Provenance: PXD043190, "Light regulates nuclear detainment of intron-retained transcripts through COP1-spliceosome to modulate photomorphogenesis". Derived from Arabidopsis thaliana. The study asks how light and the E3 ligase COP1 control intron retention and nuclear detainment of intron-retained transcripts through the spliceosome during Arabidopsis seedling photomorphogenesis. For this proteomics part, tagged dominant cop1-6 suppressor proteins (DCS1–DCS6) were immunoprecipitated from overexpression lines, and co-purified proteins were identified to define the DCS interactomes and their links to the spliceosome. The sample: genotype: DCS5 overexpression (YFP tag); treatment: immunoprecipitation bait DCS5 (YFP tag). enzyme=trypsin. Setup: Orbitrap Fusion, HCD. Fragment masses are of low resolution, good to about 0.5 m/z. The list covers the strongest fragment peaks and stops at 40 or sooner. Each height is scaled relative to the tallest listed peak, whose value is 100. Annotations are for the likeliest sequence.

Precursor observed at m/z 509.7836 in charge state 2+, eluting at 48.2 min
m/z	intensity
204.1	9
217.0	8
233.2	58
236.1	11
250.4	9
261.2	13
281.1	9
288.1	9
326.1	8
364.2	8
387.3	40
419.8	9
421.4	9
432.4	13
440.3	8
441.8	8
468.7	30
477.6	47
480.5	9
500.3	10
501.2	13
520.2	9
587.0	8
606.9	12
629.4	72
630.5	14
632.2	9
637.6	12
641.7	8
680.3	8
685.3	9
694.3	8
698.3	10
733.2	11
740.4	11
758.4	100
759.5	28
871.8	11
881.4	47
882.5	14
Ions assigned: y2 at 288.1 | y3 at 387.3 | y5 at 629.4 | y6 at 758.4 | b2 at 261.2 | b5 at 632.2 | a2 at 233.2 | y5 iso1 at 630.5 | y6 iso1 at 759.5
Candidate peptides:
1. M(+15.99)LEEIVIR, probability 0.99
Modifications: oxidation on M1 | Elemental formula: C44H79N11O14S | Calculated monoisotopic mass: 1017.5529 Da | Mass error: -0.2 ppm | Share of listed intensity explained: 46% | Backbone bonds with an ion: 4 of 7 | Precursor neutral mass: 1017.553 Da | Order not fixed by the main ion series: M1-L2, E4-I5, I7-R8